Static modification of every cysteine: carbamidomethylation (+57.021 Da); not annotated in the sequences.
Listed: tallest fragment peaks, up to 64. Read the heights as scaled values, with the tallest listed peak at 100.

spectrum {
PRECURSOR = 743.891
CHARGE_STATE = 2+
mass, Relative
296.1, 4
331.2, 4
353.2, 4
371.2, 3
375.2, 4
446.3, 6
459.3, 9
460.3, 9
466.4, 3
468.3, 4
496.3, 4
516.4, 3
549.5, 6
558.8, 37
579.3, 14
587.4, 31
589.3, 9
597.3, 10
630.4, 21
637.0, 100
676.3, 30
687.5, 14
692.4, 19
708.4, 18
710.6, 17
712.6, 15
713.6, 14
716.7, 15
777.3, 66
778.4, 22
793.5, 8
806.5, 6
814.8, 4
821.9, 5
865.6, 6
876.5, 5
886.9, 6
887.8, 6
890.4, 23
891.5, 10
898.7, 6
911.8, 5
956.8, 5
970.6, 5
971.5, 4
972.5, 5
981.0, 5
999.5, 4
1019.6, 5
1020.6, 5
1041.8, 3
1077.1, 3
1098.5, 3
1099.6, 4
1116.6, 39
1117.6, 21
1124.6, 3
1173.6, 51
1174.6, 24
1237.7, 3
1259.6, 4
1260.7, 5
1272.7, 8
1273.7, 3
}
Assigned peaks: b3-H2O 296.1, y3 331.2, b4-H2O 353.2, b4 371.2, y4 460.3, b5 468.3, y10(2+) 558.8, b6-H2O 579.3, y11(2+) 587.4, y5 589.3, b6 597.3, y12(2+) 637.0, y6 676.3, y13(2+) 687.5, b7-H2O 692.4, y7 777.3, y7+i 778.4, b8-H2O 793.5, y8 890.4, y8+i 891.5, a10 999.5, y9 1019.6, y10-H2O 1098.5, y10-NH3 1099.6, y10 1116.6, y10+i 1117.6, y11 1173.6, y11+i 1174.6, b12-H2O 1237.7, y12 1272.7, y12+i 1273.7
Assignment: LTVGPEITSEEVGR (prob. 99%)
Calculated monoisotopic mass: 1485.7675 Da | Explained intensity: 72% | Backbone bonds with an ion: 11 of 13 | Observed mass: 1485.767 Da | Order not fixed by the main ion series: V12-R14

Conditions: Species sampled: Arabidopsis thaliana. Protease: trypsin. The peptides were measured on LTQ Orbitrap Velos. Fragment masses are of low resolution, good to about 0.5 m/z.